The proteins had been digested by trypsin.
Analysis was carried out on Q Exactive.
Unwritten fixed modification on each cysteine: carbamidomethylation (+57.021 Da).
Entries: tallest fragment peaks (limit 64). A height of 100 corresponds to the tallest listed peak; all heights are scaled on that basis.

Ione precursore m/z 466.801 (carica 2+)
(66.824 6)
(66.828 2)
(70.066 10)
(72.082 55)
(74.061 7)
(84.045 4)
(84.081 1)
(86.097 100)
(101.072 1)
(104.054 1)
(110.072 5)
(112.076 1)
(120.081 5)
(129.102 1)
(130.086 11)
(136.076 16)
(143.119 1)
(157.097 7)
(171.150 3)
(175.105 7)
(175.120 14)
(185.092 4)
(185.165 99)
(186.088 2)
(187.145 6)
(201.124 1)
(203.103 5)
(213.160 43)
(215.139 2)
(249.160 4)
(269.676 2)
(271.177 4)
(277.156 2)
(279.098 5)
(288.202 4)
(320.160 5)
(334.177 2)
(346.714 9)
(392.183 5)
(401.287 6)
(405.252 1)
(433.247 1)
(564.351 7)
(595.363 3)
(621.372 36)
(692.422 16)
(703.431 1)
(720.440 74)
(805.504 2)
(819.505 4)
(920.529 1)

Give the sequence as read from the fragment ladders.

Precursor record: m/z 466.801 | charge 2+ | neutral mass 931.587 Da.

The y ions, taken from the C-terminus, build up from water plus a proton (19.018):
y1 175.120: +156.102 = R
y2 288.202: +113.082 = L/I
y3 401.287: +113.085 = L/I
y4 564.351: +163.064 = Y
y5 621.372: +57.021 = G
y6 720.440: +99.068 = V
y7 819.505: +99.065 = V
Going from the last y ion to the whole peptide (MH+): 113.09 = L/I

The matching sequence is LVVGYILR, which has a calculated mass of 931.585 Da. Telling L from I takes more than these masses.

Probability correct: 0.99
Peak identities: 72.082 [imm V], 86.097 [imm L/I], 129.102 [VG-28 internal], 136.076 [imm Y], 157.097 [VG internal], 175.120 [y1], 185.165 [a2], 213.160 [b2], 249.160 [YI-28 internal], 271.177 [y2-17], 277.156 [YI internal], 288.202 [y2], 320.160 [VGY internal], 334.177 [GYI internal], 401.287 [y3], 433.247 [VGYI internal], 564.351 [y4], 621.372 [y5], 720.440 [y6], 819.505 [y7]